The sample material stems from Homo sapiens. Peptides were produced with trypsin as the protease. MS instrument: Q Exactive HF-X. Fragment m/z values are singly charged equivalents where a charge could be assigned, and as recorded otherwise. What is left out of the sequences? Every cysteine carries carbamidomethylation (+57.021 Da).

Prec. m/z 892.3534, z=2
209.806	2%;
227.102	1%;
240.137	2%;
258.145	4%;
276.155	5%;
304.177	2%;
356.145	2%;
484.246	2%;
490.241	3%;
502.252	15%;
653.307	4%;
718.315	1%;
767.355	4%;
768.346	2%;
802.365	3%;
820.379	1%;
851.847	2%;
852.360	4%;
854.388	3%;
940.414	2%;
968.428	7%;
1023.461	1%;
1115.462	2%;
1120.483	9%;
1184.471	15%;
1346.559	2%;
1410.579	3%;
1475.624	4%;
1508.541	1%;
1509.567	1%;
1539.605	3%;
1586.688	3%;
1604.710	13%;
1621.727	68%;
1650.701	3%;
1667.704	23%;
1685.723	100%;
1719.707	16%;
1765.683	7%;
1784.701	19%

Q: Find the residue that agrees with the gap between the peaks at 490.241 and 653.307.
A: The residue mass of tyrosine (Y) is 163.063, which matches the gap of 163.066.

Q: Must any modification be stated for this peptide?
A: The answer is yes: oxidation on M9 and phosphorylation on S10.

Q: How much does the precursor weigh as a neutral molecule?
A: The expression (m/z − 1.00728) × 2 evaluates to 1782.692 Da.

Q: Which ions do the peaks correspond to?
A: 258.145 is y2-H2O, 276.155 is y2, 304.177 is b2, 356.145 is internal-PEE, 484.246 is y4-H2O, 490.241 is b4, 502.252 is y4, 653.307 is b5, 718.315 is y6-H3PO4, 767.355 is b6, 854.388 is b7, 968.428 is b8, 1115.462 is b9, 1184.471 is b10-H3PO4, 1410.579 is b12-H3PO4, 1508.541 is b12, 1539.605 is b13-H3PO4

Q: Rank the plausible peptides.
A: RFGEYNSNM(ox)S(ph)PEEK
Match probability: 99%

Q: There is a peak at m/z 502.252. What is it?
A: m/z 502.252 is y4: the last 4 residues (PEEK), charge 1+.